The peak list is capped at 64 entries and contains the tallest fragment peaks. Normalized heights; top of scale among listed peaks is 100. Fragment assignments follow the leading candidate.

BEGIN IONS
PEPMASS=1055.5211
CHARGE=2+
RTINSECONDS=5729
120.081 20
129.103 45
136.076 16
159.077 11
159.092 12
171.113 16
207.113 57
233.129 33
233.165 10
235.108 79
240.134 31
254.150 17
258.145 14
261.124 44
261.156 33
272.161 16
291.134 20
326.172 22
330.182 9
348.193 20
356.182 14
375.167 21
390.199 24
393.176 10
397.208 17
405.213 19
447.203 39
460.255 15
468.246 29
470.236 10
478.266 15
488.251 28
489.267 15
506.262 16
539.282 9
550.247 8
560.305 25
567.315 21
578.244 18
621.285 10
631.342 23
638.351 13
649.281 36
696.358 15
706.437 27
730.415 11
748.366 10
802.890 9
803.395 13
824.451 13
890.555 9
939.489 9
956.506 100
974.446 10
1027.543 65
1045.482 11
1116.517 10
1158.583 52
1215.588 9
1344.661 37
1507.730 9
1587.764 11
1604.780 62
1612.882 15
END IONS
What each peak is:
| m/z | ion |
|---|---|
| 120.081 | Imm-F |
| 136.076 | Imm-Y |
| 159.077 | internal GT |
| 159.092 | Imm-W |
| 171.113 | internal IG |
| 207.113 | a(2) |
| 233.129 | internal PY-CO |
| 235.108 | b(2) |
| 240.134 | internal EK-H2O |
| 254.150 | internal IGT-H2O |
| 258.145 | internal EK |
| 261.124 | internal PY |
| 261.156 | y(2) |
| 272.161 | internal IGT |
| 326.172 | internal PEV |
| 330.182 | b(3)-H2O |
| 348.193 | b(3) |
| 390.199 | y(3) |
| 397.208 | internal APEV |
| 405.213 | b(4) |
| 447.203 | internal PYW |
| 468.246 | internal PEVAA |
| 478.266 | a(5) |
| 488.251 | b(5)-H2O |
| 489.267 | y(4) |
| 506.262 | b(5) |
| 560.305 | y(5) |
| 567.315 | internal PEVAAV |
| 578.244 | internal PYWM |
| 631.342 | y(6) |
| 649.281 | internal PYWMA |
| 730.415 | y(7) |
| 748.366 | b(7)-H2O |
| 802.890 | y(14)++ |
| 803.395 | y(14)++ M+1 |
| 956.506 | y(9) |
| 1027.543 | y(10) |
| 1158.583 | y(11) |
| 1344.661 | y(12) |
| 1507.730 | y(13) |
| 1587.764 | y(14)-NH3 |
| 1604.780 | y(14) |
Top candidate: SFIGTPYWMAPEVAAVEKN (99%)
Modifications: none
Monoisotopic mass: 2109.0241 Da
Mass error: +1.7 ppm
Explained intensity: 79%
Source protein: Mitogen-activated protein kinase kinase kinase kinase 5 (MAP4K5, Q9Y4K4)
Location: 174-192
Order taken from the database: S1-F2, P11-E12, K18-N19

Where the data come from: The biological material was derived from Homo sapiens. Spectra were acquired by HCD fragmentation.